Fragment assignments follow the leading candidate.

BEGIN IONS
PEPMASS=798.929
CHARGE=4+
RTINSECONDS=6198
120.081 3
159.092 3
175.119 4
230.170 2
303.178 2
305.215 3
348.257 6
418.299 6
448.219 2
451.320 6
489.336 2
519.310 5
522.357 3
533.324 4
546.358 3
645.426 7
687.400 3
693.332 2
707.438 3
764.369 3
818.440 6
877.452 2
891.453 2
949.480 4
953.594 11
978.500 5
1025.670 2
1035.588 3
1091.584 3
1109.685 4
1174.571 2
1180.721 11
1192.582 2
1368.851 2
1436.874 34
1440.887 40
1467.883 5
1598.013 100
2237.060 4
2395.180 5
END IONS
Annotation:
- y1, 451.320
- y2, 522.357
- y4, 707.438
- b1, 418.299
- b2, 533.324
- b4, 687.400
- b5, 818.440
- b6, 949.480
- Imm-W, 159.092
- tag ion, 305.215
Top hit: (tmtpro)-LDPGMMPLPDTAAGLEWSSLVNAAK(tmtpro)
Est. probability: 0.90
Calculated mass: 3191.6856 Da
Bonds covered: 8 of 24
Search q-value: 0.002
Protein: Signal-induced proliferation-associated 1 like 3 (Sipa1l3, F1LYG2)
Residues: 1629-1653
Precursor neutral mass: 3191.687 Da

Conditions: Material from Rattus norvegicus was analysed. Sample details: material: hippocampus; time: aged (70 weeks old at start); tmt mix: ethanol gavage and water gavage rats; fraction: 9. Proteins were digested with trypsin. For these measurements the instrument was Q Exactive HF.